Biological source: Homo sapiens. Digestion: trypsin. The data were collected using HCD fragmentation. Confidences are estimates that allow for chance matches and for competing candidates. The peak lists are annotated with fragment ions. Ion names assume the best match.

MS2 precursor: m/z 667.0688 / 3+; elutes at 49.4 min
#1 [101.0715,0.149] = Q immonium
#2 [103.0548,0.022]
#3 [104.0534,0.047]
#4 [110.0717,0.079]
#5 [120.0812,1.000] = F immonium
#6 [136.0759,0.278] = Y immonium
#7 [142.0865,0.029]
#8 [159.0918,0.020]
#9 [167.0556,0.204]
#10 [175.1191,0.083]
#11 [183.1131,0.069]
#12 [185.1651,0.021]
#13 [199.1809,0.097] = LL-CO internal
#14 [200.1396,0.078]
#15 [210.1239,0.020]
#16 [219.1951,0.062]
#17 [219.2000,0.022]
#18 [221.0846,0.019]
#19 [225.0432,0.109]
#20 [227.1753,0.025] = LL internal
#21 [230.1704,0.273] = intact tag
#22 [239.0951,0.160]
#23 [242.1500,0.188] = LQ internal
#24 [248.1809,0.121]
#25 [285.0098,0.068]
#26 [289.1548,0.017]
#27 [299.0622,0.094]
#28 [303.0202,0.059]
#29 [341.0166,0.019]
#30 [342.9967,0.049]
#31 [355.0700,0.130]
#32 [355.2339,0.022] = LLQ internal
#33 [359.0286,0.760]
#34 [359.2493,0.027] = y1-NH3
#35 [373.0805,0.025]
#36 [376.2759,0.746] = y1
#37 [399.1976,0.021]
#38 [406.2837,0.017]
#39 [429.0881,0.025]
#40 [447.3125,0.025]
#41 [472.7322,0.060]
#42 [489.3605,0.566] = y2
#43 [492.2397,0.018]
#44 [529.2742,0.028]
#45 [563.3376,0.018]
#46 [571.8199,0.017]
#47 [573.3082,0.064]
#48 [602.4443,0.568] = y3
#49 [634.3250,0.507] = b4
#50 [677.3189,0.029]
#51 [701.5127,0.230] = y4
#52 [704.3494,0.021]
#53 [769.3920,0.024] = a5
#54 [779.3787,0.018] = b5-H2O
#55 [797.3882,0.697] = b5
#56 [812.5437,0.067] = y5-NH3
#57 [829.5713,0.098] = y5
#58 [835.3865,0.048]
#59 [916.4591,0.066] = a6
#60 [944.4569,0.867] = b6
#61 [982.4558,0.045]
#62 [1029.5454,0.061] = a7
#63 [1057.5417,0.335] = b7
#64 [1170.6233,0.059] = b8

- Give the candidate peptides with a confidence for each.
  (+229.16)-TTSDYFLLQVLLK(+229.16), 99%
Looks chimeric with: (+229.16)-IDDMMFVLQGQWMR (3+), giving 175.1191 (y1), 492.2397 (y3), 573.3082 (b3), 677.3189 (y5), 704.3494 (b4), 835.3865 (b5), 982.4558 (b6)